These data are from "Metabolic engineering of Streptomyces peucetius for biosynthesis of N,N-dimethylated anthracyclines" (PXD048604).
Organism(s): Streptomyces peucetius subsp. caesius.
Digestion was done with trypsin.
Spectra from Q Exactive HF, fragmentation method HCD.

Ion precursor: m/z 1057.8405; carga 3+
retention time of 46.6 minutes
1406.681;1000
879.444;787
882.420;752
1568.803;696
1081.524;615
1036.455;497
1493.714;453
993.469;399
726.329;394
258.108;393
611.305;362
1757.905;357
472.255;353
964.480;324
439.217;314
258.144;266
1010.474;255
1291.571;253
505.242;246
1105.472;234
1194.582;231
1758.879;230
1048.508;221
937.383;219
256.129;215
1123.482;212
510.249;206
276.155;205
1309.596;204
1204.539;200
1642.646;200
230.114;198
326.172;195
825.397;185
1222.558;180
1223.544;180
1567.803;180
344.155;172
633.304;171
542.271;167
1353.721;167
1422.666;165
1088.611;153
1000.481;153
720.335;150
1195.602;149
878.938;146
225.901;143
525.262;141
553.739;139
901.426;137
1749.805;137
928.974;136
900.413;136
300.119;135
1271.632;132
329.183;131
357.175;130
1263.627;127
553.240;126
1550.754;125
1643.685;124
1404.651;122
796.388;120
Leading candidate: [Carbamidomethyl]-KGFDGASC[Carbamidomethyl]GVSVSIGAQSPDIAQGVDTAYEK (35%); or K[Carbamidomethyl]GFDGASC[Carbamidomethyl]GVSVSIGAQSPDIAQGVDTAYEK (30%); or KGFD[Carbamidomethyl]GASC[Carbamidomethyl]GVSVSIGAQSPDIAQGVDTAYEK (5%); or something else (30%)
Positional isomers that this scan does not fully resolve.
Labelled peaks, assuming the first: [(258.144, "y2-H2O"), (276.155, "y2"), (300.119, "internal SPD"), (326.172, "internal PDI"), (329.183, "internal SIGA"), (344.155, "internal GAQS"), (439.217, "y3"), (505.242, "b4"), (510.249, "y4"), (553.240, "b11-H2O 2+"), (553.739, "b11-NH3 2+"), (611.305, "y5"), (633.304, "b6"), (720.335, "b7"), (726.329, "y6"), (825.397, "y7"), (882.420, "y8"), (937.383, "b9"), (993.469, "y9-NH3"), (1010.474, "y9"), (1036.455, "b10"), (1081.524, "y10"), (1105.472, "b11-H2O"), (1123.482, "b11"), (1194.582, "y11"), (1204.539, "b12-H2O"), (1222.558, "b12"), (1291.571, "b13-H2O"), (1309.596, "b13"), (1404.651, "b14-H2O"), (1406.681, "y13"), (1422.666, "b14"), (1493.714, "y14"), (1550.754, "b16"), (1749.805, "y17")]